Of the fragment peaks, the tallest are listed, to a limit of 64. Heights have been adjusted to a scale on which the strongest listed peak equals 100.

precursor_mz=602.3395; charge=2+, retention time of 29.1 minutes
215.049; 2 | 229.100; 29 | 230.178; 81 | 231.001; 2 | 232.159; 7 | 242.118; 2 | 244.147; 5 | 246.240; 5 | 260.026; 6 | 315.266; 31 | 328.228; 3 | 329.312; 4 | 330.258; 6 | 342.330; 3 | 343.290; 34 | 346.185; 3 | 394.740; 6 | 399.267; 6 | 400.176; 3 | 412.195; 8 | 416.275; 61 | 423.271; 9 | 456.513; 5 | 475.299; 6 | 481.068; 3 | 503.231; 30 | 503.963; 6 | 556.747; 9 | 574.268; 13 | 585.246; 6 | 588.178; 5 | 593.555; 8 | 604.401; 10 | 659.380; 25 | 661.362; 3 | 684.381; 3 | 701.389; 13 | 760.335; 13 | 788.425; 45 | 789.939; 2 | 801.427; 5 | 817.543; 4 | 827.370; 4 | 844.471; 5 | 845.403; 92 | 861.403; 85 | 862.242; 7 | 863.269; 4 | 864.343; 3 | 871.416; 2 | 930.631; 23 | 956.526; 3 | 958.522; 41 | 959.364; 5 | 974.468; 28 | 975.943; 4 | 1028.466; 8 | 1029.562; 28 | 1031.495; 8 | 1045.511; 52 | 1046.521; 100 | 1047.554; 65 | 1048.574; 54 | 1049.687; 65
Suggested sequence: [TMT6plex]-IC[Carbamidomethyl]VGEGLAR
Chance of being right: 99%
Runners-up: none
Modifications: a TMT 6/10/11-plex tag on the N-terminus and carbamidomethylation on C2 | Calculated monoisotopic mass: 1202.6644 Da | Error: +0.0 ppm | Bonds covered: 6 of 8 | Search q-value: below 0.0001 | Neutral mass: 1202.664 Da | Order not shown by the fragments: V3-G4, G6-L7
Peak identities: 416.275: y4 | 701.389: y7 | 861.403: y8 | 659.380: b4 | 788.425: b5 | 958.522: b7 | 1029.562: b8 | 684.381: y7-NH3 | 315.266: a1 | 475.299: a2

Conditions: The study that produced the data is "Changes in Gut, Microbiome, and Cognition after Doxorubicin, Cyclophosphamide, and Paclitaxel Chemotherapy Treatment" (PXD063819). The biological source of the sample is Mus musculus. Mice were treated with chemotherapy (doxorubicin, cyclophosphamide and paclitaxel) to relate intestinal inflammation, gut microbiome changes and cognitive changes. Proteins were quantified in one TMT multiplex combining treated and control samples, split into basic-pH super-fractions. Digest: trypsin. Analysis was carried out on Orbitrap Eclipse.